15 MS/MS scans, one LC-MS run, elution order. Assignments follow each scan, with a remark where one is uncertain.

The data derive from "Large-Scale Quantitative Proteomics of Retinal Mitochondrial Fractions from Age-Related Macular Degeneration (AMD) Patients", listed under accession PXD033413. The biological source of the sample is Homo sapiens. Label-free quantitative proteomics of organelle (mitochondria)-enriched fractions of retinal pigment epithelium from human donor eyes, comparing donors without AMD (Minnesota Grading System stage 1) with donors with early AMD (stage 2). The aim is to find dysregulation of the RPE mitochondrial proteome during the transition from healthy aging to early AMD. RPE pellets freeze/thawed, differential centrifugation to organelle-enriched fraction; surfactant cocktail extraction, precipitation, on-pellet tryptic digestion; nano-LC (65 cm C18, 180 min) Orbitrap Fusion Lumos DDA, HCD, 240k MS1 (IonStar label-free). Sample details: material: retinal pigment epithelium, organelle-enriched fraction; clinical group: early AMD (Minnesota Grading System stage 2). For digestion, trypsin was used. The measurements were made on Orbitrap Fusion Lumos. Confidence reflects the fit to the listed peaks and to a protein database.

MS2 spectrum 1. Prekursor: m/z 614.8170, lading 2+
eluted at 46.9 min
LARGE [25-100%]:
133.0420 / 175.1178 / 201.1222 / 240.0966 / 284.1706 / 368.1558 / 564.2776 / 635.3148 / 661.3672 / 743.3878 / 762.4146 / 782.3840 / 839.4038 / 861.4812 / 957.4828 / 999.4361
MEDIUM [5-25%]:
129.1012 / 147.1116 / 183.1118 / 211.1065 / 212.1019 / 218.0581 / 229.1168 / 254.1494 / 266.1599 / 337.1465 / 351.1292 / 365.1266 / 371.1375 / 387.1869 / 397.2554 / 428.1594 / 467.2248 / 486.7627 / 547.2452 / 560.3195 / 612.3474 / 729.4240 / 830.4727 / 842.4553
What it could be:
- QQQ[Ammonia-loss]VTTYLHK (prob. 45%)
- QQ[Ammonia-loss]QVTTYLHK (prob. 15%)
- Q[Ammonia-loss]QQVTTYLHK (prob. 15%)
Fragment matches, assuming the first: y6+ = 762.4146 | b3+ = 368.1558 | b2-NH3+ = 240.0966 | y2+ = 284.1706 | y7+ = 861.4812 | y5+ = 661.3672 | y1+ = 147.1116 | y4+ = 560.3195 | b4+ = 467.2248 | y1-H2O+ = 129.1012 | b3-NH3+ = 351.1292 | y3+ = 397.2554 | y8++ = 486.7627 | y2-H2O+ = 266.1599

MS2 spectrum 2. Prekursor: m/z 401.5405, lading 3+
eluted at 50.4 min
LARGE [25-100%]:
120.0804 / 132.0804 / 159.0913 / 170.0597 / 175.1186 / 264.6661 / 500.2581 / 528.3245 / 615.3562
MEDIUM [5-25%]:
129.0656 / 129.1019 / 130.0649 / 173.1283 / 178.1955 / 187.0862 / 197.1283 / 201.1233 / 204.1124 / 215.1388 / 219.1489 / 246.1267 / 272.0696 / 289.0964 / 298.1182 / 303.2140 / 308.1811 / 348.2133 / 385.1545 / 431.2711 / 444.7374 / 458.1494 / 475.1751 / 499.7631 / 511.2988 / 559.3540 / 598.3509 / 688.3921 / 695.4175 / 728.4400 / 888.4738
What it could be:
- WQC[Carbamidomethyl]LSPQKR (prob. 99%)
Calculated monoisotopic mass: 1201.6026 Da; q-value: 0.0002; Protein match: RPE-retinal G protein-coupled receptor (RGR, P47804)
Fragment matches: y4+ = 528.3245 | immonium W = 159.0913 | y5+ = 615.3562 | y1+ = 175.1186 | y8-NH3++ = 500.2581 | y4++ = 264.6661 | y6+ = 728.4400 | y8-H2O++ = 499.7631 | y3+ = 431.2711 | y2+ = 303.2140 | y5++ = 308.1811 | b2-NH3+ = 298.1182 | y4-NH3+ = 511.2988 | LS internal = 201.1233 | b3+ = 475.1751 | y7++ = 444.7374 | LS-CO internal = 173.1283 | QC[Carbamidomethyl] internal = 289.0964 | y7+ = 888.4738 | b3-NH3+ = 458.1494

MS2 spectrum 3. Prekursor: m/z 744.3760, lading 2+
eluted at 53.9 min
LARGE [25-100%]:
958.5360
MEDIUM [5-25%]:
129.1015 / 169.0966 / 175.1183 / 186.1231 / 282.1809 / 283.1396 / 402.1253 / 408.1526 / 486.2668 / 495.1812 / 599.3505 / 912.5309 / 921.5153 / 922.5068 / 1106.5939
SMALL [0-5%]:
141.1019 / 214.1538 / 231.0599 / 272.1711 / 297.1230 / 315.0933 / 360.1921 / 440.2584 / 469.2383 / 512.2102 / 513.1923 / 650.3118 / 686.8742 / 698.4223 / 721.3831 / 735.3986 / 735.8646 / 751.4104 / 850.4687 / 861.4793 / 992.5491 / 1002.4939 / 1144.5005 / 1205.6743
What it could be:
- DDNGKPYVLPS[Formyl]VR (prob. 85%)
Calculated monoisotopic mass: 1486.7416 Da; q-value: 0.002; Protein match: Aspartate aminotransferase, mitochondrial (GOT2, P00505)
Fragment matches: y8+ = 958.5360 | GK internal = 186.1231 | b4+ = 402.1253 | y5+ = 599.3505 | y1+ = 175.1183 | y4+ = 486.2668 | b5-NH3+ = 513.1923 | precursor-NH3++ = 735.8646 | b2+ = 231.0599 | b5-H2O+ = 512.2102 | y7+ = 861.4793 | y4-NH3+ = 469.2383 | b9+ = 1002.4939 | PYV internal = 360.1921 | y6+ = 698.4223 | y12++ = 686.8742

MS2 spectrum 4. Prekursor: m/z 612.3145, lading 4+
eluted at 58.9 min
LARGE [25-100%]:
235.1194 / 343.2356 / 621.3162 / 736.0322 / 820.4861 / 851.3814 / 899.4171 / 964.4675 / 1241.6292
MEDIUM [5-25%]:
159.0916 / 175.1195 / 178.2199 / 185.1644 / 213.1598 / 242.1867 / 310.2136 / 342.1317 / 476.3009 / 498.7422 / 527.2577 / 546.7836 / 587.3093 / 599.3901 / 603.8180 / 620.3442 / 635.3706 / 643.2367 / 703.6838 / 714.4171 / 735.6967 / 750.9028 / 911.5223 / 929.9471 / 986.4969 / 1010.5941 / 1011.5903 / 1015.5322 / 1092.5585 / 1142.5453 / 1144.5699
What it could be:
- IKPHLMS[Formyl]QELPEDWDKQPVK (prob. 35%)
Fragment matches: y10++ = 621.3162 | y10+ = 1241.6292 | y18+++ 13C = 736.0322 | PH internal = 235.1194 | y3+ = 343.2356 | PED internal = 342.1317 | b9+ = 1092.5585 | y8+ = 1015.5322 | b9++ = 546.7836 | y18+++ = 735.6967 | y6+ = 714.4171 | y5+ = 599.3901 | immonium W = 159.0916 | y9+ = 1144.5699 | b2+ = 242.1867 | b4+ = 476.3009 | PEDWD internal = 643.2367

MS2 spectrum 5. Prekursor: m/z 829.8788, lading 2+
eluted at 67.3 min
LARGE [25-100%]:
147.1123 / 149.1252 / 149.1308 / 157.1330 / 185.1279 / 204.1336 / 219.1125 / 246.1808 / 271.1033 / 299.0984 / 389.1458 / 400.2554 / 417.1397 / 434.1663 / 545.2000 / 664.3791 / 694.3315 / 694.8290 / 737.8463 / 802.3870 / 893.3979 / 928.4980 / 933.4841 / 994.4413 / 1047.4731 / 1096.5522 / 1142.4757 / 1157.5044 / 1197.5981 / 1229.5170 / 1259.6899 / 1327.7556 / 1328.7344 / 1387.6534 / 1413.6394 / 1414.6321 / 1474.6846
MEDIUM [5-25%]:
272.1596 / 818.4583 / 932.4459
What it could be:
- SD[Dehydrated]GGYTYDTSDLAAIK (prob. 30%)
- S[Dehydrated]DGGYTYDTSDLAAIK (prob. 10%)
Fragment matches, assuming the first: y1+ = 147.1123 | y9+ = 933.4841 | y11+ = 1197.5981 | y14++ = 737.8463 | y10+ = 1096.5522 | b4+ = 299.0984 | a4+ = 271.1033 | y14+ = 1474.6846 | b6-H2O+ = 545.2000 | y8+ = 818.4583

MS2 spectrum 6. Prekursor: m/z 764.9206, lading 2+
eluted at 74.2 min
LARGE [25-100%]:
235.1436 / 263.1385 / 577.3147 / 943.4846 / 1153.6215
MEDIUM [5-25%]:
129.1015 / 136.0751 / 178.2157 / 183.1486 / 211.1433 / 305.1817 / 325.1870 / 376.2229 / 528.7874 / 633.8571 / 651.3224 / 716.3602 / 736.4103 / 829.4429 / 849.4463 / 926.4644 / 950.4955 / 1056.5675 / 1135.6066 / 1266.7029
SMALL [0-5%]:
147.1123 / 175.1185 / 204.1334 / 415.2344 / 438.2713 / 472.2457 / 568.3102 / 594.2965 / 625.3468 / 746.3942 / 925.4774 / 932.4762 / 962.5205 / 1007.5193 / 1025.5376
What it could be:
- YVLPLNID[Dehydrated]KADTGK (prob. 45%)
- YVLPLNIDKAD[Dehydrated]TGK (prob. 40%)
Protein match: Retinoid isomerohydrolase (RPE65, Q16518)
Fragment matches, assuming the first: y11+ = 1153.6215 | y11++ = 577.3147 | b2+ = 263.1385 | a2+ = 235.1436 | y9+ = 943.4846 | y12++ = 633.8571 | LP-CO internal = 183.1486 | immonium Y = 136.0751 | y10+ = 1056.5675 | y3+ = 305.1817 | y12+ = 1266.7029 | y8+ = 829.4429 | LP internal = 211.1433 | y7+ = 716.3602 | y1-H2O+ = 129.1015 | PLN internal = 325.1870 | y10++ = 528.7874 | y11-H2O+ = 1135.6066 | b3+ = 376.2229 | y9-NH3+ = 926.4644 | y11-H2O++ = 568.3102 | y2+ = 204.1334 | y9++ = 472.2457 | y1+ = 147.1123 | y9-H2O+ = 925.4774 | y12-NH3++ = 625.3468 | LPLN internal = 438.2713

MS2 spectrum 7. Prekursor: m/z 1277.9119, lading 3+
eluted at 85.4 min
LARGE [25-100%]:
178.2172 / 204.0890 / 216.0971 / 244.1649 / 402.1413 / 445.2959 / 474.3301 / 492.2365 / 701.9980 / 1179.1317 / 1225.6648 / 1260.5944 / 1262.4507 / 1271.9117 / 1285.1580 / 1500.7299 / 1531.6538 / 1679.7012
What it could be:
- SQENEEDGEEDPDRYVC[Carbamidomethyl]SGVPGRPPGLEEELTLK with an M+1 precursor (prob. 55%)
Fragment matches: y23++ = 1285.1580 | y21++ = 1179.1317 | precursor-NH3+++ = 1271.9117 | y11+ = 1225.6648 | b11+ = 1262.4507 | b2+ = 216.0971 | y4+ = 474.3301

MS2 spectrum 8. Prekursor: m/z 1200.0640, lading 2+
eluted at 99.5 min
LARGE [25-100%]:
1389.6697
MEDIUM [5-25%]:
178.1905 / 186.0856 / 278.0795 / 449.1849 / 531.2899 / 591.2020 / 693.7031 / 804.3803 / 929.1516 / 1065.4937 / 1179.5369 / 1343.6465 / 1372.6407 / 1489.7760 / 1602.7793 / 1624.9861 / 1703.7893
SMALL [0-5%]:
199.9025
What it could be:
- YAFGQETNVPLNNFSADQVT[Formyl]R (prob. 30%)
- YAFGQETNVPLNNFS[Formyl]ADQVTR (prob. 10%)
Fragment matches, assuming the first: y12+ = 1389.6697 | y14+ = 1602.7793 | y12-NH3+ = 1372.6407 | y9+ = 1065.4937 | y10+ = 1179.5369 | y4+ = 531.2899 | y7+ = 804.3803 | GQ internal = 186.0856

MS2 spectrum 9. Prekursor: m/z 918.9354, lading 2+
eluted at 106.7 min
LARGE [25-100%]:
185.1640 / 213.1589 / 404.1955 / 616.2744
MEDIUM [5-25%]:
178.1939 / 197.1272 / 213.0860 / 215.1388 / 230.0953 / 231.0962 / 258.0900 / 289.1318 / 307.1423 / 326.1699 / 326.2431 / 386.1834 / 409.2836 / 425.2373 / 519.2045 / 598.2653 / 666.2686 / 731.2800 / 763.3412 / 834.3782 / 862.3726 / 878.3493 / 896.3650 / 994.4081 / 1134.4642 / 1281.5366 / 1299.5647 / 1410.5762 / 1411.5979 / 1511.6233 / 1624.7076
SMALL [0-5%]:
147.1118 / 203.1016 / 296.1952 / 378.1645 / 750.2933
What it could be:
- IVITEFGT[Dehydrated]C[Carbamidomethyl]AFPDPC[Carbamidomethyl]K (prob. 90%)
Calculated monoisotopic mass: 1835.8586 Da; Protein match: Retinoid isomerohydrolase (RPE65, Q16518)
Fragment matches: y3+ = 404.1955 | a2+ = 185.1640 | b2+ = 213.1589 | y5+ = 616.2744 | PC[Carbamidomethyl] internal = 258.0900 | y10+ = 1134.4642 | y11+ = 1281.5366 | y6+ = 763.3412 | y2+ = 307.1423 | y13+ = 1511.6233 | y5-H2O+ = 598.2653 | y7+ = 834.3782 | y12+ = 1410.5762 | IT-H2O internal = 197.1272 | TE internal = 231.0962 | IT internal = 215.1388 | y3-H2O+ = 386.1834 | PC[Carbamidomethyl]-CO internal = 230.0953 | y14+ = 1624.7076 | b3+ = 326.2431 | b4-H2O+ = 409.2836 | y8+ = 994.4081 | PD internal = 213.0860 | y2-H2O+ = 289.1318 | TEF internal = 378.1645 | TE-CO internal = 203.1016 | y1+ = 147.1118

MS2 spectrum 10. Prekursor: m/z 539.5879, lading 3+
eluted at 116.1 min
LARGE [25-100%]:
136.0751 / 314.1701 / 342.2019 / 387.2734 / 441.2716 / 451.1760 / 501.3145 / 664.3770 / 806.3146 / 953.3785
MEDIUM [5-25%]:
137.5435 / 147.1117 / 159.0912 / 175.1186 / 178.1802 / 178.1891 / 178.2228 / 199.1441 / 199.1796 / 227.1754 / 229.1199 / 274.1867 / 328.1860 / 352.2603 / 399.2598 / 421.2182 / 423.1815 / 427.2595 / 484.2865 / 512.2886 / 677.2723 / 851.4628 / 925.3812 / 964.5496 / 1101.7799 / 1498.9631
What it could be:
- C[Pyro-carbamidomethyl]LGHPEEFYNLVR (prob. 70%)
Fragment matches: immonium Y = 136.0751 | y4+ = 501.3145 | b7+ = 806.3146 | b8+ = 953.3785 | y5+ = 664.3770 | b4+ = 451.1760 | y3+ = 387.2734 | y1+ = 175.1186 | y2+ = 274.1867 | b6+ = 677.2723 | a8+ = 925.3812 | a4+ = 423.1815 | y4-NH3+ = 484.2865

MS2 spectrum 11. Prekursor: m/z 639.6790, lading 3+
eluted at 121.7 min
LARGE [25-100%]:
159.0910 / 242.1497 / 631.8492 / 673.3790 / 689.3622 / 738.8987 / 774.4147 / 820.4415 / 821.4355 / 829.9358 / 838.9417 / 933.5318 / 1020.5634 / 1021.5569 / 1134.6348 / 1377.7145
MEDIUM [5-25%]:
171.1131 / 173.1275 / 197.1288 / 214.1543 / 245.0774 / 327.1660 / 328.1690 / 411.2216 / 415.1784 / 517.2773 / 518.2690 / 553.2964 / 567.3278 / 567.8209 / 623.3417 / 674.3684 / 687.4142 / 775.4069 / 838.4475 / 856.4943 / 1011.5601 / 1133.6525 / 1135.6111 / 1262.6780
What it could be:
- GALQAVDQ[Deamidated]LSLFRPLC[Carbamidomethyl]K (prob. 85%)
Calculated monoisotopic mass: 1916.0190 Da; Protein match: 2-hydroxyacyl-CoA lyase 2 (ILVBL, A1L0T0)
Fragment matches: y13++ = 774.4147 | b3+ = 242.1497 | y8+ = 1020.5634 | y14-NH3++ = 829.9358 | y11++ = 689.3622 | y10++ = 631.8492 | y12++ = 738.8987 | y11+ = 1377.7145 | y6+ = 820.4415 | y5+ = 673.3790 | y7+ = 933.5318 | y14++ 13C = 838.9417 | AV internal = 171.1131 | y9+ = 1133.6525 | y4+ = 517.2773 | y14++ = 838.4475 | y10+ = 1262.6780 | y9++ = 567.3278 | AVDQ[Deamidated] internal = 415.1784 | DQ[Deamidated] internal = 245.0774 | y10-NH3++ = 623.3417 | a3+ = 214.1543

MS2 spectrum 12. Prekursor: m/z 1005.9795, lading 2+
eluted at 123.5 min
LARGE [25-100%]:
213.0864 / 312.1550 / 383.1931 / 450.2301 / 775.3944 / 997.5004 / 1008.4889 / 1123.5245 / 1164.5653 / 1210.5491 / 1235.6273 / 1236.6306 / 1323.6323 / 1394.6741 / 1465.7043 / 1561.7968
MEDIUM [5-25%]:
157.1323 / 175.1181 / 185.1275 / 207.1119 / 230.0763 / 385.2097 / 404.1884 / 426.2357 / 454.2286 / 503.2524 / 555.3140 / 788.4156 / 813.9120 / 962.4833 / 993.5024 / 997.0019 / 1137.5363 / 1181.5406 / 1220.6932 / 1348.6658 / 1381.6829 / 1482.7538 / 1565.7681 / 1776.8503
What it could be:
- AYPDVAALSDGYWVVS[Formyl]NR (prob. 90%)
Calculated monoisotopic mass: 2009.9483 Da; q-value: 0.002; Protein match: Tripeptidyl-peptidase 1 (TPP1, O14773)
Fragment matches: y10+ = 1210.5491 | PDV internal = 312.1550 | y12+ = 1394.6741 | y8+ = 1008.4889 | y11+ = 1323.6323 | y13+ = 1465.7043 | PDVA internal = 383.1931 | y9+ = 1123.5245 | PDVAA internal = 454.2286 | y1+ = 175.1181 | y4+ = 503.2524 | a2+ = 207.1119 | y16+ = 1776.8503 | y3+ = 404.1884

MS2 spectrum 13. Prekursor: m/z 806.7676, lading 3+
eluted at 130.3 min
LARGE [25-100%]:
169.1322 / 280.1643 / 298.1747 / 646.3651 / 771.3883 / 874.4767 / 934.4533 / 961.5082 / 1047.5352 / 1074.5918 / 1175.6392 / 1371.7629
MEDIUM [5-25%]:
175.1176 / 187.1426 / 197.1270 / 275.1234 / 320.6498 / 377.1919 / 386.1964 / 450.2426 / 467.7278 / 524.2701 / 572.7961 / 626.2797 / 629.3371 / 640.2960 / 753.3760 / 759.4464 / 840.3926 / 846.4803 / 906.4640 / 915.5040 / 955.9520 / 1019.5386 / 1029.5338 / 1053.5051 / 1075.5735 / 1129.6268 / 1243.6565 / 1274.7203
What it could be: unidentified

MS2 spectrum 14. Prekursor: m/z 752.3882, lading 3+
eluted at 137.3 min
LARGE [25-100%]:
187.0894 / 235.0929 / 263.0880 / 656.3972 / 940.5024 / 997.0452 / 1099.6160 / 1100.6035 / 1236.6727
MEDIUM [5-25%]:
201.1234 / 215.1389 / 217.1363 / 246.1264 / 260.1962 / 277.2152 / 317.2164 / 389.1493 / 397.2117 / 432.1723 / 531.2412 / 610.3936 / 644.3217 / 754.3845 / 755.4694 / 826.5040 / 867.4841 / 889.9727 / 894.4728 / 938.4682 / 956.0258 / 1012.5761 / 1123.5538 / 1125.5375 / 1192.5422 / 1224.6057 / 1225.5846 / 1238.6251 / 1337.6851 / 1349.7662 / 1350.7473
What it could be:
- MMITSQDVLHSWAVPT[Formyl]LGLK (prob. 85%)
Calculated monoisotopic mass: 2254.1490 Da; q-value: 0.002; Protein match: Cytochrome c oxidase subunit 2 (MT-CO2, P00403)
Fragment matches: a2+ = 235.0929 | b2+ = 263.0880 | y6+ = 656.3972 | y17++ = 940.5024 | y11+ = 1236.6727 | y10+ = 1099.6160 | y18++ = 997.0452 | y8+ = 826.5040 | IT internal = 215.1389 | y12+ = 1349.7662 | y16++ = 889.9727 | y9+ = 1012.5761 | b11-H2O+ = 1225.5846 | y3+ = 317.2164 | TSQD internal = 432.1723 | y7+ = 755.4694 | y2+ = 260.1962

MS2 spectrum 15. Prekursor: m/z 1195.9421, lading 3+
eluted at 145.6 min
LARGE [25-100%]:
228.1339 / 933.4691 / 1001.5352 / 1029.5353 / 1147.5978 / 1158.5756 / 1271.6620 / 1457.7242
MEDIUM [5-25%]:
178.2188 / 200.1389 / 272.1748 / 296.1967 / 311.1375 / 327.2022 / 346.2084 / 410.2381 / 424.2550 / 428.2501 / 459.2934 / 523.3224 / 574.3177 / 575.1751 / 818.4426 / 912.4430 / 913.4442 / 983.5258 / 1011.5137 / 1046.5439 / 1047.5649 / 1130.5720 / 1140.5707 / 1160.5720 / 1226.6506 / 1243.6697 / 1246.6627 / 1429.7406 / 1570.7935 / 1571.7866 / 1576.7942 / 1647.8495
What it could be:
- NLVTLPNTTATAILC[Carbamidomethyl]SDETIWLEPEVLFS[Formyl]GPR (prob. 35%)
Fragment matches: y9+ = 1029.5353 | y10+ = 1158.5756 | y11+ = 1271.6620 | b2+ = 228.1339 | b3+ = 327.2022 | b4-H2O+ = 410.2381 | b5-H2O+ = 523.3224 | b4+ = 428.2501 | a2+ = 200.1389 | y28-H2O++ = 1570.7935 | y10-H2O+ = 1140.5707 | y2+ = 272.1748